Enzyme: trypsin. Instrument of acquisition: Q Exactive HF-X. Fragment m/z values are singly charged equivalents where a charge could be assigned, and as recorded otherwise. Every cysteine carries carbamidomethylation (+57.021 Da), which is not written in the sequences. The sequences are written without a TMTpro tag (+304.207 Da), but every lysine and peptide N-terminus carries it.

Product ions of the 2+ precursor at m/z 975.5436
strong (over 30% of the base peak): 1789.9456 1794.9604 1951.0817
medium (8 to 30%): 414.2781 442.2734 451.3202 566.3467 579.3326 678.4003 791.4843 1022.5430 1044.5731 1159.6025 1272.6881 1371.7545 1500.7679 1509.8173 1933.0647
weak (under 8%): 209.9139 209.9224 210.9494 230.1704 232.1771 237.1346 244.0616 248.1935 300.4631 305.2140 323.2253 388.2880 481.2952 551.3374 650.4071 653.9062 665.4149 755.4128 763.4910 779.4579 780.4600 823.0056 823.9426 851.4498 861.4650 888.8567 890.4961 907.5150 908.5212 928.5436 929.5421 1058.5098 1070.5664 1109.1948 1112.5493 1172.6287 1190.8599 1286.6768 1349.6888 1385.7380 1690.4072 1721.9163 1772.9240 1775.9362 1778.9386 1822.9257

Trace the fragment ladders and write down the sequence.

Since the precursor at m/z 975.5436 has charge 2+, its neutral mass is 1949.073 Da.

y ladder, starting at 19.018 for water plus a proton, read from the C-terminus:
y1 451.3202: +432.3024 = K(+304.21)
y2 566.3467: +115.0265 = D
y3 665.4149: +99.0682 = V
y4 779.4579: +114.0430 = N
y5 907.5150: +128.0571 = Q
y6 1022.5430: +115.0280 = D
y7 1159.6025: +137.0595 = H
y8 1272.6881: +113.0856 = L/I
y9 1371.7545: +99.0664 = V
Last y -> MH+ (whole peptide): 578.33 = a mass that would fit H + H, after taking off the terminal +304.21

Take a proton (1.007) as the start and read the b series from the N-terminus:
b1 442.2734: +441.2661 = H with the terminal +304.21
b2 579.3326: +137.0592 = H
b3 678.4003: +99.0677 = V
b4 791.4843: +113.0840 = L/I
b5 928.5436: +137.0593 = H

So the match is HHVLHDQNVDK, and its mass works out to 1949.073 Da. The ladders do not distinguish L from I.

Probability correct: 99%
Matched peaks: 451.3202 = y1, 579.3326 = b2, 678.4003 = b3, 442.2734 = b1, 1159.6025 = y7, 791.4843 = b4, 1272.6881 = y8, 1022.5430 = y6, 1371.7545 = y9, 566.3467 = y2, 414.2781 = a1, 551.3374 = a2, 305.2140 = intact tag, 908.5212 = y5 13C, 907.5150 = y5, 650.4071 = a3, 928.5436 = b5, 779.4579 = y4, 890.4961 = y5-NH3, 665.4149 = y3, 763.4910 = a4